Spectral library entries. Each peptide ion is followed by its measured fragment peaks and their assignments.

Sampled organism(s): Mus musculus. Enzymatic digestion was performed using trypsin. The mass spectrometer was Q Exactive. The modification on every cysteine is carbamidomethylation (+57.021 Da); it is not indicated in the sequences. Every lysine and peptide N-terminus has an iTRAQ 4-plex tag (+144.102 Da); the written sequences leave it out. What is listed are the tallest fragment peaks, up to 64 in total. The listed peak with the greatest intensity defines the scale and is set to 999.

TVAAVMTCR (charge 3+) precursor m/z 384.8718
MZ 101.071 INT 96
MZ 102.055 INT 79
MZ 104.053 INT 228 [immonium M]
MZ 110.071 INT 646
MZ 120.081 INT 573
MZ 130.065 INT 213
MZ 136.076 INT 312
MZ 143.082 INT 91
MZ 143.103 INT 75
MZ 143.109 INT 89
MZ 145.108 INT 427 [whole tag]
MZ 145.114 INT 75
MZ 146.063 INT 80
MZ 158.092 INT 225 [y1-NH3]
MZ 159.091 INT 79
MZ 167.081 INT 160
MZ 171.076 INT 211
MZ 175.119 INT 632 [y1]
MZ 194.092 INT 130
MZ 195.076 INT 234
MZ 199.071 INT 82
MZ 212.103 INT 163
MZ 218.161 INT 84 [a1]
MZ 221.071 INT 75
MZ 226.118 INT 72
MZ 228.181 INT 77
MZ 241.153 INT 132
MZ 241.655 INT 275
MZ 246.156 INT 305 [b1]
MZ 246.192 INT 115
MZ 254.113 INT 126
MZ 255.152 INT 145
MZ 255.653 INT 316
MZ 258.193 INT 90
MZ 262.085 INT 76
MZ 272.124 INT 98
MZ 284.163 INT 162
MZ 285.168 INT 180
MZ 291.215 INT 999
MZ 297.119 INT 71
MZ 301.199 INT 141
MZ 308.172 INT 78
MZ 318.123 INT 196 [y2-NH3]
MZ 323.135 INT 207
MZ 335.150 INT 153 [y2]
MZ 340.204 INT 88
MZ 341.145 INT 172
MZ 345.225 INT 351 [b2]
MZ 356.239 INT 85
MZ 372.236 INT 134
MZ 388.233 INT 165
MZ 388.265 INT 138 [a3]
MZ 404.299 INT 210
MZ 405.257 INT 345
MZ 416.262 INT 994 [b3]
MZ 436.197 INT 511 [y3]
MZ 438.285 INT 95
MZ 470.188 INT 77
MZ 487.300 INT 560 [b4]
MZ 500.295 INT 159
MZ 508.252 INT 91
MZ 549.227 INT 126 [y4-H2O]
MZ 567.237 INT 450 [y4]
MZ 574.307 INT 92
ID confidence: 0.99

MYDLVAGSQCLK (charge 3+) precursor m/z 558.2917
MZ 101.071 INT 47 [immonium Q]
MZ 110.071 INT 37
MZ 120.081 INT 48
MZ 129.066 INT 53 [AG internal]
MZ 133.043 INT 48 [immonium C(cam)]
MZ 136.076 INT 71 [immonium Y]
MZ 144.077 INT 24
MZ 145.061 INT 26 [GS internal]
MZ 145.109 INT 90 [whole tag]
MZ 175.119 INT 84
MZ 181.061 INT 28
MZ 186.112 INT 53
MZ 198.087 INT 70 [SQ-H2O internal]
MZ 215.114 INT 27
MZ 216.098 INT 92 [SQ internal]
MZ 228.052 INT 61
MZ 246.127 INT 38
MZ 255.109 INT 35
MZ 272.070 INT 33
MZ 276.149 INT 69 [b1]
MZ 288.203 INT 24
MZ 289.211 INT 30
MZ 291.215 INT 499 [y1]
MZ 337.692 INT 92
MZ 344.241 INT 38
MZ 372.236 INT 56
MZ 374.157 INT 128
MZ 383.699 INT 36
MZ 401.205 INT 28
MZ 404.299 INT 374 [y2]
MZ 429.257 INT 123
MZ 439.211 INT 43 [b2]
MZ 445.194 INT 36
MZ 459.233 INT 24
MZ 514.347 INT 42
MZ 539.331 INT 27
MZ 542.342 INT 78
MZ 547.303 INT 33 [y3-NH3]
MZ 552.237 INT 50
MZ 554.240 INT 999 [b3]
MZ 564.330 INT 417 [y3]
MZ 613.377 INT 44
MZ 639.330 INT 78 [a4]
MZ 665.320 INT 32
MZ 666.324 INT 38
MZ 667.325 INT 870 [b4]
MZ 670.400 INT 59
MZ 673.401 INT 96
MZ 674.377 INT 32 [y4-H2O]
MZ 675.362 INT 174 [y4-NH3]
MZ 692.390 INT 59 [y4]
MZ 738.398 INT 39 [a5]
MZ 766.393 INT 342 [b5]
MZ 779.420 INT 63 [y5]
MZ 786.489 INT 26
MZ 801.469 INT 24
MZ 818.430 INT 23 [y6-H2O]
MZ 836.442 INT 138 [y6]
MZ 837.434 INT 101 [b6]
MZ 894.452 INT 42 [b7]
MZ 902.505 INT 47
MZ 907.480 INT 116 [y7]
MZ 970.502 INT 37
MZ 972.539 INT 23
ID confidence: 0.99

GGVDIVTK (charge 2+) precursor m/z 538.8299
MZ 110.071 INT 82
MZ 129.102 INT 32
MZ 130.065 INT 30
MZ 145.108 INT 176 [whole tag]
MZ 159.092 INT 177
MZ 174.135 INT 67 [a1]
MZ 175.119 INT 32
MZ 194.133 INT 48
MZ 198.106 INT 25
MZ 201.123 INT 33 [VT internal]
MZ 202.130 INT 85 [b1]
MZ 208.130 INT 49
MZ 228.182 INT 87
MZ 231.156 INT 29 [a2]
MZ 246.193 INT 36
MZ 258.667 INT 42
MZ 259.152 INT 136 [b2]
MZ 272.174 INT 34
MZ 278.177 INT 85
MZ 291.215 INT 645 [y1]
MZ 301.198 INT 94
MZ 314.170 INT 211
MZ 329.145 INT 79
MZ 330.225 INT 267 [a3]
MZ 348.236 INT 33
MZ 358.221 INT 191 [b3]
MZ 373.207 INT 33
MZ 374.252 INT 70 [y2-H2O]
MZ 392.262 INT 550 [y2]
MZ 398.226 INT 46
MZ 401.263 INT 28
MZ 402.246 INT 68
MZ 414.233 INT 34
MZ 415.255 INT 44
MZ 419.272 INT 34
MZ 428.273 INT 165
MZ 428.723 INT 44
MZ 438.282 INT 25
MZ 442.228 INT 32
MZ 448.798 INT 32
MZ 472.244 INT 30
MZ 473.247 INT 999 [b4]
MZ 491.331 INT 290 [y3]
MZ 499.324 INT 37
MZ 516.326 INT 122
MZ 529.825 INT 33 [prec-H2O^2+]
MZ 558.335 INT 41 [a5]
MZ 586.332 INT 271 [b5]
MZ 604.415 INT 275 [y4]
MZ 610.305 INT 25
MZ 624.395 INT 143
MZ 627.333 INT 87
MZ 685.400 INT 114 [b6]
MZ 710.371 INT 46
MZ 719.443 INT 158 [y5]
MZ 771.367 INT 46
MZ 804.461 INT 40
MZ 828.446 INT 34
MZ 856.440 INT 47
MZ 875.532 INT 64 [y7]
MZ 905.508 INT 31
MZ 914.547 INT 27
MZ 931.563 INT 25
MZ 932.556 INT 331
ID confidence: 0.99

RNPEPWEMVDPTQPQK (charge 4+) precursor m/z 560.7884
MZ 101.071 INT 116 [immonium Q]
MZ 104.053 INT 57 [immonium M]
MZ 110.071 INT 72
MZ 120.081 INT 50
MZ 130.065 INT 42
MZ 136.076 INT 129
MZ 145.108 INT 87 [whole tag]
MZ 171.113 INT 88 [PT-CO internal]
MZ 175.119 INT 110
MZ 181.097 INT 136 [PT-H2O internal]
MZ 190.053 INT 86
MZ 198.123 INT 45
MZ 199.108 INT 44 [PT internal]
MZ 250.153 INT 48 [y3-NH3^2+]
MZ 258.667 INT 334 [y3^2+]
MZ 278.113 INT 40
MZ 284.139 INT 58 [PW internal]
MZ 291.215 INT 505 [y1]
MZ 296.124 INT 101
MZ 307.181 INT 56
MZ 313.691 INT 88
MZ 321.177 INT 120 [b4^2+]
MZ 327.166 INT 47 [PTQ internal]
MZ 346.142 INT 37 [MVD internal]
MZ 351.692 INT 53
MZ 359.204 INT 50
MZ 369.704 INT 163 [b5^2+]
MZ 401.263 INT 84 [y2-H2O]
MZ 402.246 INT 223 [y2-NH3]
MZ 413.182 INT 82 [EPW internal]
MZ 415.253 INT 60 [b2]
MZ 419.273 INT 167 [y2]
MZ 429.261 INT 65
MZ 438.282 INT 38
MZ 448.746 INT 156
MZ 462.744 INT 117 [b6^2+]
MZ 481.290 INT 40
MZ 513.268 INT 87
MZ 516.326 INT 999 [y3]
MZ 526.764 INT 59
MZ 527.265 INT 898 [b7^2+]
MZ 544.222 INT 43 [PWEM internal]
MZ 545.284 INT 70
MZ 564.315 INT 51
MZ 565.318 INT 52
MZ 592.786 INT 439 [b8^2+]
MZ 613.354 INT 69 [a4]
MZ 624.323 INT 50 [b4-NH3]
MZ 627.359 INT 154 [y4-NH3]
MZ 641.349 INT 269 [b4]
MZ 642.321 INT 51 [b9^2+]
MZ 642.822 INT 56 [b9^2+ M+1]
MZ 658.370 INT 54
MZ 699.834 INT 604 [b10^2+]
MZ 701.381 INT 64
MZ 702.376 INT 111
MZ 738.403 INT 49 [b5]
MZ 758.317 INT 64 [PWEMVD internal]
MZ 924.477 INT 88 [b6]
MZ 930.487 INT 54
MZ 976.515 INT 37
MZ 1053.525 INT 211 [b7]
MZ 1184.564 INT 110 [b8]
MZ 1398.659 INT 99 [b10]
ID confidence: 0.99

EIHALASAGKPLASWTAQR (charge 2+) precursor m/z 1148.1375
MZ 110.071 INT 190 [immonium H]
MZ 138.055 INT 80
MZ 145.108 INT 278 [whole tag]
MZ 175.119 INT 485 [y1]
MZ 178.211 INT 165
MZ 209.103 INT 174 [HA internal]
MZ 223.155 INT 68 [IH-CO internal]
MZ 228.182 INT 160
MZ 244.178 INT 68
MZ 246.157 INT 202 [a1]
MZ 251.150 INT 131 [IH internal]
MZ 274.151 INT 788 [b1]
MZ 291.213 INT 144
MZ 303.176 INT 74 [y2]
MZ 304.176 INT 107
MZ 322.186 INT 188 [IHA internal]
MZ 348.236 INT 168
MZ 357.260 INT 122
MZ 359.241 INT 101 [a2]
MZ 374.214 INT 85 [y3]
MZ 387.235 INT 675 [b2]
MZ 401.266 INT 71
MZ 428.190 INT 78
MZ 444.255 INT 111
MZ 463.260 INT 68
MZ 470.345 INT 159
MZ 475.262 INT 75 [y4]
MZ 488.293 INT 153 [SAGK internal]
MZ 496.300 INT 499 [a3]
MZ 524.294 INT 846 [b3]
MZ 557.339 INT 126
MZ 559.332 INT 111
MZ 567.332 INT 112 [a4]
MZ 572.385 INT 72
MZ 595.331 INT 999 [b4]
MZ 602.371 INT 97
MZ 661.340 INT 116 [y5]
MZ 672.414 INT 120
MZ 674.354 INT 130
MZ 680.422 INT 92 [a5]
MZ 686.385 INT 98
MZ 708.414 INT 272 [b5]
MZ 715.457 INT 93
MZ 743.452 INT 133
MZ 748.374 INT 200 [y6]
MZ 757.420 INT 100
MZ 769.466 INT 141
MZ 779.450 INT 166 [b6]
MZ 786.492 INT 81
MZ 819.410 INT 130 [y7]
MZ 840.503 INT 81
MZ 848.474 INT 96 [b7-H2O]
MZ 973.553 INT 100
MZ 1029.545 INT 843 [y9]
MZ 1103.656 INT 144
MZ 1129.649 INT 97
MZ 1266.740 INT 70 [b10]
MZ 1358.761 INT 280 [y11]
MZ 1429.794 INT 168 [y12]
MZ 1516.831 INT 291 [y13]
MZ 1587.877 INT 362 [y14]
MZ 1700.970 INT 206
MZ 1701.951 INT 132
MZ 1771.985 INT 147 [y16]
ID confidence: 0.99

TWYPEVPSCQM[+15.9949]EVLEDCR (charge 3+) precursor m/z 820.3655
MZ 101.071 INT 115 [immonium Q]
MZ 110.071 INT 432
MZ 120.081 INT 199
MZ 133.043 INT 280 [immonium C(cam)]
MZ 136.076 INT 337 [immonium Y]
MZ 145.109 INT 421 [whole tag]
MZ 159.092 INT 144 [immonium W]
MZ 175.119 INT 427 [y1]
MZ 185.092 INT 110
MZ 199.108 INT 103
MZ 201.123 INT 141
MZ 212.103 INT 133
MZ 218.162 INT 141 [a1]
MZ 227.102 INT 142
MZ 230.198 INT 91
MZ 233.129 INT 145
MZ 244.093 INT 101
MZ 246.156 INT 289 [b1]
MZ 261.123 INT 98
MZ 276.065 INT 133
MZ 278.175 INT 146
MZ 291.215 INT 295
MZ 293.091 INT 250
MZ 315.213 INT 100
MZ 318.123 INT 133 [y2-NH3]
MZ 327.112 INT 150
MZ 335.149 INT 999 [y2]
MZ 340.161 INT 137
MZ 344.160 INT 158
MZ 374.156 INT 271
MZ 389.183 INT 113
MZ 392.264 INT 98
MZ 405.192 INT 171
MZ 406.189 INT 129
MZ 409.218 INT 145
MZ 432.235 INT 362 [b2]
MZ 450.176 INT 139 [y3]
MZ 458.310 INT 113
MZ 479.295 INT 150
MZ 491.276 INT 147
MZ 492.278 INT 150
MZ 499.737 INT 198
MZ 504.263 INT 225
MZ 519.272 INT 214
MZ 537.221 INT 130
MZ 537.267 INT 94
MZ 541.347 INT 222
MZ 556.279 INT 181
MZ 559.356 INT 123
MZ 567.305 INT 381 [a3]
MZ 579.220 INT 104 [y4]
MZ 592.380 INT 100
MZ 595.300 INT 586 [b3]
MZ 623.295 INT 113
MZ 692.300 INT 284 [y5]
MZ 704.410 INT 94
MZ 787.401 INT 105
MZ 791.373 INT 152 [y6]
MZ 861.411 INT 139
MZ 920.421 INT 148 [y7]
MZ 934.471 INT 105
MZ 1003.452 INT 163 [y8-CH4SO]
MZ 1047.556 INT 98
MZ 1111.547 INT 112
ID confidence: 0.99